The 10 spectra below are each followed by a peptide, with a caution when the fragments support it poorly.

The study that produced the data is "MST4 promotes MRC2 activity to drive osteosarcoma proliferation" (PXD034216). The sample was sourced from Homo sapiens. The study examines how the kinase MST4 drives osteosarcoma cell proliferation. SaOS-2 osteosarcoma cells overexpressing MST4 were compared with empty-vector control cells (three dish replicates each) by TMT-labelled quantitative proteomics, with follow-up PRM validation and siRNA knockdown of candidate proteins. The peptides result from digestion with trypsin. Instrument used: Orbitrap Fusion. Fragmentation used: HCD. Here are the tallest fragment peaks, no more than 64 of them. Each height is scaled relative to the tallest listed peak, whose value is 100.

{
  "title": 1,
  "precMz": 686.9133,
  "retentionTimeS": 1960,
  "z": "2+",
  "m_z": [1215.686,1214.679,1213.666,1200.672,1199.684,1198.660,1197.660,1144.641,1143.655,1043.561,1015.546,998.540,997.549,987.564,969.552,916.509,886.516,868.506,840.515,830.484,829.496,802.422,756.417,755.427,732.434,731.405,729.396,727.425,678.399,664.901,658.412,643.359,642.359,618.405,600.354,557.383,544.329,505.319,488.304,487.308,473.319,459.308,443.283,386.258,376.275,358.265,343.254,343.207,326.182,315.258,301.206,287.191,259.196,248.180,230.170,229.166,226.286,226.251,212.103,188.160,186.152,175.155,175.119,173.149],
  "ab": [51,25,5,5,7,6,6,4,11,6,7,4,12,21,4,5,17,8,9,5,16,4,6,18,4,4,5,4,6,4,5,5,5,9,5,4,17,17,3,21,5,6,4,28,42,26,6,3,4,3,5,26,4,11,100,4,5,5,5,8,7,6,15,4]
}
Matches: {"[TMT6plex]-GVTGPNIEK[TMT6plex]": "99%"}
Fragment matches:
376.275 → y1
505.319 → y2
618.405 → y3
732.434 → y4
829.496 → y5
886.516 → y6
987.564 → y7
287.191 → b1
386.258 → b2
487.308 → b3
544.329 → b4
755.427 → b6
868.506 → b7
997.549 → b8
969.552 → y7-H2O
259.196 → a1
358.265 → a2
459.308 → a3
727.425 → a6
840.515 → a7
678.399 → parent-NH3(2+)
212.103 → internal PN
230.170 → cleaved tag

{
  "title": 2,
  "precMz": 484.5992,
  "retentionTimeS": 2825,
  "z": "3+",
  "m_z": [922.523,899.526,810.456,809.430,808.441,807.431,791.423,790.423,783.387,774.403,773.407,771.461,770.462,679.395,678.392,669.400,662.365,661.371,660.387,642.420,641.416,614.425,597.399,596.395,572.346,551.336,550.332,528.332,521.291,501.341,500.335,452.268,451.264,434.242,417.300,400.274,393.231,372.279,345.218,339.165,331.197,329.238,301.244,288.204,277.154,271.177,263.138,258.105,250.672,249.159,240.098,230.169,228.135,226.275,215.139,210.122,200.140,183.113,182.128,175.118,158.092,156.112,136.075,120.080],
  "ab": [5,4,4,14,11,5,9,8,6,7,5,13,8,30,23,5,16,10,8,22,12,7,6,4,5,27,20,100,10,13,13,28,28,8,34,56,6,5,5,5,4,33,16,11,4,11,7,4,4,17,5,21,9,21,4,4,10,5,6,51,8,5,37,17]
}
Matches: {"[TMT6plex]-YQFDPNLGIR": "99%"}
Fragment matches:
175.118 → y1
288.204 → y2
345.218 → y3
572.346 → y5
669.400 → y6
393.231 → b1
521.291 → b2
783.387 → b4
158.092 → y1-NH3
271.177 → y2-NH3
120.080 → imm F
136.075 → imm Y
230.169 → cleaved tag

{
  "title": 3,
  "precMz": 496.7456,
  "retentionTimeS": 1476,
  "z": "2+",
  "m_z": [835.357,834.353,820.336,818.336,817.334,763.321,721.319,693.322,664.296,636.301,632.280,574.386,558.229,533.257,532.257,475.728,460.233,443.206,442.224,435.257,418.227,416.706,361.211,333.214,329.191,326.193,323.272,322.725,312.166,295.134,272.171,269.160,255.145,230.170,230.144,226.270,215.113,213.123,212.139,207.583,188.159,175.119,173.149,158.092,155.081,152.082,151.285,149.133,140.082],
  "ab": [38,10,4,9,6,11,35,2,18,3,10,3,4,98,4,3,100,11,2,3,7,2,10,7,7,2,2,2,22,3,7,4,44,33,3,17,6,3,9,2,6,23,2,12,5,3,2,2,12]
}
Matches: {"[TMT6plex]-MGDMGPR": "99%"}
Fragment matches:
175.119 → y1
272.171 → y2
329.191 → y3
460.233 → y4
632.280 → y6
361.211 → b1
418.227 → b2
533.257 → b3
664.296 → b4
721.319 → b5
158.092 → y1-NH3
255.145 → y2-NH3
312.166 → y3-NH3
442.224 → y4-H2O
443.206 → y4-NH3
558.229 → y5-NH3
333.214 → a1
636.301 → a4
693.322 → a5
155.081 → internal GP
230.170 → cleaved tag

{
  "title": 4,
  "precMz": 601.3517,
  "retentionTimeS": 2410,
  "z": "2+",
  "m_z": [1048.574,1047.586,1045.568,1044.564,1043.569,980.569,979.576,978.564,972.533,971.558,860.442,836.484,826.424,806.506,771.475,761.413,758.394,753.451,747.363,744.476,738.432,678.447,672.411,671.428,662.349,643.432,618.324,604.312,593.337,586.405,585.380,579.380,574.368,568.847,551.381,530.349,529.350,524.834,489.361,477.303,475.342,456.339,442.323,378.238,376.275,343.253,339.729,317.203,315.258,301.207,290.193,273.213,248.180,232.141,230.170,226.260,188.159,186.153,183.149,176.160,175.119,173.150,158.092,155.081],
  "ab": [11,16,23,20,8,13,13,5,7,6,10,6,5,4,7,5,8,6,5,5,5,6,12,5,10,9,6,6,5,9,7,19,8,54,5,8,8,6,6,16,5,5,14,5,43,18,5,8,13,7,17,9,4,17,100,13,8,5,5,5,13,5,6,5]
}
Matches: {"[TMT6plex]-SFGSAFK[TMT6plex]": "90%"}
Fragment matches:
376.275 → y1
738.432 → y5
317.203 → b1
826.424 → b6
230.170 → cleaved tag

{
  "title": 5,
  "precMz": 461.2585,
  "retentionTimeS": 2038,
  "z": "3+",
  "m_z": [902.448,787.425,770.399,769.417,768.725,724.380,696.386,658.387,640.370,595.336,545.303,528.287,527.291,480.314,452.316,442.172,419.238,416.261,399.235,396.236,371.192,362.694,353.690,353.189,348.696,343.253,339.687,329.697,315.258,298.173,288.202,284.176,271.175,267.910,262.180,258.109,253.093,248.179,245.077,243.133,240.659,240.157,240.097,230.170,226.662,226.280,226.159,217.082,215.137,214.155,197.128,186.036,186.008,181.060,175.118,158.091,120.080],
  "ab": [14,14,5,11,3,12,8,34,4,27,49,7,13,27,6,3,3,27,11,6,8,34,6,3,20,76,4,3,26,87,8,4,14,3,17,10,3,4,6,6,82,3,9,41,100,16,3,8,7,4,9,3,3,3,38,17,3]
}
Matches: {"[TMT6plex]-LHDELEQIR": "99%"}
Fragment matches:
175.118 → y1
288.202 → y2
416.261 → y3
545.303 → y4
658.387 → y5
329.697 → y5(2+)
787.425 → y6
902.448 → y7
343.253 → b1
480.314 → b2
240.659 → b2(2+)
595.336 → b3
298.173 → b3(2+)
724.380 → b4
362.694 → b4(2+)
419.238 → b5(2+)
158.091 → y1-NH3
271.175 → y2-NH3
399.235 → y3-NH3
527.291 → y4-H2O
640.370 → y5-H2O
769.417 → y6-H2O
770.399 → y6-NH3
353.690 → b4-H2O(2+)
315.258 → a1
452.316 → a2
696.386 → a4
215.137 → internal EL-CO
217.082 → internal DE-CO
240.097 → internal EQ-H2O
243.133 → internal EL
245.077 → internal DE
253.093 → internal HD
258.109 → internal EQ
371.192 → internal LEQ
230.170 → cleaved tag

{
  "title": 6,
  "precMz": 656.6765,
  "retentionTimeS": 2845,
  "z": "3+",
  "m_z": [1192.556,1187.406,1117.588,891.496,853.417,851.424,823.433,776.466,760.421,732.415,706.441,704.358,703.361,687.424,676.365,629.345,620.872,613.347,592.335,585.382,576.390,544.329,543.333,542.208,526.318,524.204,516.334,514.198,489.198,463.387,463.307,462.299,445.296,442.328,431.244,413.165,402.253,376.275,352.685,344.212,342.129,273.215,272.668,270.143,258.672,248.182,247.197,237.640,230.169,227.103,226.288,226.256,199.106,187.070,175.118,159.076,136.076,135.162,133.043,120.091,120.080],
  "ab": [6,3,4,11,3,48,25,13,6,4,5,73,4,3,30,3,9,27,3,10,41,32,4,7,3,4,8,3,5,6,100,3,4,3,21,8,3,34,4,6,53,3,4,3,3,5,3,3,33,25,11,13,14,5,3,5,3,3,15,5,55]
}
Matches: {"[TMT6plex]-NSLC[Carbamidomethyl]FPEDAEISK[TMT6plex]": "99%"}
Fragment matches:
376.275 → y1
463.307 → y2
576.390 → y3
776.466 → y5
891.496 → y6
1117.588 → y8
344.212 → b1
431.244 → b2
544.329 → b3
704.358 → b4
851.424 → b5
1192.556 → b8
445.296 → y2-H2O
687.424 → y4-H2O
526.318 → b3-H2O
516.334 → a3
676.365 → a4
823.433 → a5
159.076 → internal DA-CO
187.070 → internal DA
199.106 → internal PE-CO
227.103 → internal PE
342.129 → internal PED
413.165 → internal PEDA
489.198 → internal FPED
542.208 → internal PEDAE
120.080 → imm F
133.043 → imm C(cam)
230.169 → cleaved tag

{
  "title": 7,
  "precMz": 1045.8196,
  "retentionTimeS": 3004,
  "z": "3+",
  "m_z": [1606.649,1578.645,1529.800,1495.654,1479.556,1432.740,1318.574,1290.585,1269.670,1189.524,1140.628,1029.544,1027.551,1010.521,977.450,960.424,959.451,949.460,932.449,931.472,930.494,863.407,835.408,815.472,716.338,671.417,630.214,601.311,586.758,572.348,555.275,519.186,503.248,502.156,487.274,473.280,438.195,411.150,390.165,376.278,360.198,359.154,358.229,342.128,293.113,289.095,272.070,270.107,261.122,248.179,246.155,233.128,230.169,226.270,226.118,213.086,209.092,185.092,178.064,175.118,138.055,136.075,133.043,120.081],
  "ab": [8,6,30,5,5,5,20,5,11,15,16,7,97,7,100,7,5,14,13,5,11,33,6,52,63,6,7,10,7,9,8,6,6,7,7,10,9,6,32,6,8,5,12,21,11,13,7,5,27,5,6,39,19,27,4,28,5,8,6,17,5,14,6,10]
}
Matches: {"[TMT6plex]-QENDFNPDEC[Carbamidomethyl]QPYELPDGSVVINAR": "99%"}
Fragment matches:
175.118 → y1
246.155 → y2
360.198 → y3
473.280 → y4
572.348 → y5
671.417 → y6
815.472 → y8
930.494 → y9
1027.551 → y10
1140.628 → y11
1269.670 → y12
1432.740 → y13
1529.800 → y14
358.229 → b1
487.274 → b2
601.311 → b3
716.338 → b4
863.407 → b5
977.450 → b6
1189.524 → b8
1318.574 → b9
1606.649 → b11
1010.521 → y10-NH3
959.451 → b6-H2O
960.424 → b6-NH3
835.408 → a5
949.460 → a6
185.092 → internal PD-CO
213.086 → internal PD
226.118 → internal QP
233.128 → internal PY-CO
261.122 → internal PY
270.107 → internal PDG
289.095 → internal C[Carbamidomethyl]Q
293.113 → internal YE
342.128 → internal PDE
359.154 → internal DGSV
390.165 → internal PYE
502.156 → internal PDEC[Carbamidomethyl]
503.248 → internal PYEL
555.275 → internal PDGSVV
630.214 → internal PDEC[Carbamidomethyl]Q
120.081 → imm F
133.043 → imm C(cam)
136.075 → imm Y
230.169 → cleaved tag

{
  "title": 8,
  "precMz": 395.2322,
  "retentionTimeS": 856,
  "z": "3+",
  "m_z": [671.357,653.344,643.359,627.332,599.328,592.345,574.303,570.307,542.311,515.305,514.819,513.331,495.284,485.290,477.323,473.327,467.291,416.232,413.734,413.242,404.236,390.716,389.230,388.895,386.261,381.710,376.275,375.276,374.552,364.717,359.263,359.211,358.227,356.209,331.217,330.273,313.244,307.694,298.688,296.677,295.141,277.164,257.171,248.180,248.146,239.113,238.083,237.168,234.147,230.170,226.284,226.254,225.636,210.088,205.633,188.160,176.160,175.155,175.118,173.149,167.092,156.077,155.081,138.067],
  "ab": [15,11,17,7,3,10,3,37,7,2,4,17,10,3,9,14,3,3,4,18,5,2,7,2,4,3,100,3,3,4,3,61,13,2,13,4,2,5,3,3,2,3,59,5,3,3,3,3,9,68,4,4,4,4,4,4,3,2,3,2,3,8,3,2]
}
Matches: {"[TMT6plex]-EPGGTHK[TMT6plex]": "98%"}
Fragment matches:
376.275 → y1
513.331 → y2
257.171 → y2(2+)
307.694 → y3(2+)
364.717 → y5(2+)
413.242 → y6(2+)
359.211 → b1
570.307 → b4
671.357 → b5
298.688 → y3-H2O(2+)
404.236 → y6-H2O(2+)
653.344 → b5-H2O
331.217 → a1
485.290 → a3
542.311 → a4
643.359 → a5
389.230 → parent-H2O(3+)
592.345 → parent(2+)
155.081 → internal PG
239.113 → internal TH
230.170 → cleaved tag

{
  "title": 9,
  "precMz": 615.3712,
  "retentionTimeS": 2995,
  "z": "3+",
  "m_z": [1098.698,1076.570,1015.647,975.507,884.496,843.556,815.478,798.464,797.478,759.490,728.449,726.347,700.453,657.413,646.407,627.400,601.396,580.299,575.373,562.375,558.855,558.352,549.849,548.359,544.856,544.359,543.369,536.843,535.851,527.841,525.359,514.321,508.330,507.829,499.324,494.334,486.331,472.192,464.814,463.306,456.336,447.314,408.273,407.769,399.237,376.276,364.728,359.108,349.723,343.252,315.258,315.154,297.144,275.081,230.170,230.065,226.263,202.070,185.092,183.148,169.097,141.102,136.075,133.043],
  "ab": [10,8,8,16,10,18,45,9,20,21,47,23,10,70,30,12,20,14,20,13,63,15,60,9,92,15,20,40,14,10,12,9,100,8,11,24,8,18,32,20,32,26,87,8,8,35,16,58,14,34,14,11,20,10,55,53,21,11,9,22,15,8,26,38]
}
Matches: {"[TMT6plex]-GLNIAASAAVQAATK[TMT6plex]": "55%"}
Fragment matches:
376.276 → y1
548.359 → y3
514.321 → b3
627.400 → b4
601.396 → y4-H2O
486.331 → a3
230.170 → cleaved tag

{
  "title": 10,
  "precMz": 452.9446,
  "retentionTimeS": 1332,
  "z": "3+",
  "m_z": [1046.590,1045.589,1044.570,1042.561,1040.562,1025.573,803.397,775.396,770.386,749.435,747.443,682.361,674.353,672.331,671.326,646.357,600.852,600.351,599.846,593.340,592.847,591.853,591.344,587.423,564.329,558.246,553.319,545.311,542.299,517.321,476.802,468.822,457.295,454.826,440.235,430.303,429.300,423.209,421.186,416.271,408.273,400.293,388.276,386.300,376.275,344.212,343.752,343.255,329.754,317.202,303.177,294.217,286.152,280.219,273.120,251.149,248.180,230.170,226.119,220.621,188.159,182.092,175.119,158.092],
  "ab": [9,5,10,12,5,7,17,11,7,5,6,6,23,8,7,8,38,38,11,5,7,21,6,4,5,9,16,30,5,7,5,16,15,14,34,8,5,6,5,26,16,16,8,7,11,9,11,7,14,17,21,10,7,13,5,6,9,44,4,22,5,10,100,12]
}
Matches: {"[TMT6plex]-K[TMT6plex]VLHMDR": "99%"}
Fragment matches:
175.119 → y1
421.186 → y3
558.246 → y4
671.326 → y5
770.386 → y6
587.423 → b1
294.217 → b1(2+)
343.752 → b2(2+)
400.293 → b3(2+)
468.822 → b4(2+)
591.853 → b6(2+)
158.092 → y1-NH3
273.120 → y2-NH3
230.170 → cleaved tag